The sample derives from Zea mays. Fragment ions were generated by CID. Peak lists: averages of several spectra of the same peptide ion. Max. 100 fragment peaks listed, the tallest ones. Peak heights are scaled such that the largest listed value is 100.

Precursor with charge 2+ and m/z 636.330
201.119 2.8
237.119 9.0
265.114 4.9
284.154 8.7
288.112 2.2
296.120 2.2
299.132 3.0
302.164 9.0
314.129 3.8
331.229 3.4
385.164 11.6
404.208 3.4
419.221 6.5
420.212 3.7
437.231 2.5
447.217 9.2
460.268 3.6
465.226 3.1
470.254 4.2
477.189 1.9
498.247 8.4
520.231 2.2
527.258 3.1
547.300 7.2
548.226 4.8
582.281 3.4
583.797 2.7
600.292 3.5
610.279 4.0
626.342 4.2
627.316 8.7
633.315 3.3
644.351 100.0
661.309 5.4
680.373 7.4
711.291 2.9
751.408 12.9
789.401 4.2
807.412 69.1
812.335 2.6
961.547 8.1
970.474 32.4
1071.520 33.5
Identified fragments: 331.229 -> y3 +ALK, 460.268 -> y4 +E, 547.300 -> y5 +S, 644.351 -> y6 +P, 807.412 -> y7 +Y, 404.208 -> y7++, 970.474 -> y8 +Y, 1071.520 -> y9 +T, 201.119 -> b2 +SL, 302.164 -> b3 +T, 465.226 -> b4 +Y, 626.342 -> y6-H2O, 789.401 -> y7-H2O, 527.258 -> y9-H2O++, 583.797 -> y10-H2O++, 284.154 -> b3-H2O, 447.217 -> b4-H2O, 610.279 -> b5-H2O, 437.231 -> a4, 627.316 -> precursor-H2O++, 237.119 -> internal TY-CO, 265.114 -> internal TY, 288.112 -> internal SEA, 296.120 -> internal PSE-H2O, 314.129 -> internal PSE, 385.164 -> internal PSEA, 477.189 -> internal YPSE, 498.247 -> internal PSEAL
Possible peptides:
- SLTYYPSEALK [99%]
Modified residues: none
Formula: C59H90N12O19
Intensity explained: 83%
Cleavages seen: 7 of 10
Residues the ladder does not order: S1-L2, A9-K11